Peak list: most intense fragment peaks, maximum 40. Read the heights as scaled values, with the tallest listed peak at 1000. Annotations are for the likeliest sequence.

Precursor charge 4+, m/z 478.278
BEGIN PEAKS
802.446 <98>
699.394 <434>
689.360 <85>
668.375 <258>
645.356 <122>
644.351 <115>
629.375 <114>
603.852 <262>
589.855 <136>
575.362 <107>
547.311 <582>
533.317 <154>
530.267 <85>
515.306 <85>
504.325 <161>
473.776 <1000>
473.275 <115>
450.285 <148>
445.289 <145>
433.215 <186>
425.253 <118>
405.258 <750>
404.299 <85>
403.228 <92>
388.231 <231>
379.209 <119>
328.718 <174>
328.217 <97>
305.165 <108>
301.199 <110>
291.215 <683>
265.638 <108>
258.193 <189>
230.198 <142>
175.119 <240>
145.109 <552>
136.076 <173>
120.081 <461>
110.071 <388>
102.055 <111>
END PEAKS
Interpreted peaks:
* 291.215 = y1
* 405.258 = y2
* 504.325 = y3
* 575.362 = y4
* 258.193 = b1
* 473.776 = b6²⁺
* 547.311 = b7²⁺
* 603.852 = b8²⁺
* 668.375 = b9²⁺
* 388.231 = y2-NH3
* 230.198 = a1
* 102.055 = imm. E
* 120.081 = imm. F
* 145.109 = whole tag
Best candidate: (itraq4)-IATEK(itraq4)DFLEAVNK(itraq4) (near certain)
Modified residues: an iTRAQ 4-plex tag on the N-terminus, an iTRAQ 4-plex tag on K5 and an iTRAQ 4-plex tag on K13 | Formula: C78[13C]9H144N19[15N]3O25 | Calculated mass: 1909.0886 Da | Matched intensity: 59% | Bond coverage: 8 of 12 | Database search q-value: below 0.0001 | Source protein: 26S proteasome regulatory subunit 7 (Psmc2, P46471) | Order not fixed by the main ion series: A2-D6

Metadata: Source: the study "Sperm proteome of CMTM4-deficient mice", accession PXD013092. Sample from Mus musculus. Sample conditions: material: sperm; itraq mix: Cmtm4 knockout and wild type. The sample was digested using trypsin. Mass spectrometer: Q Exactive.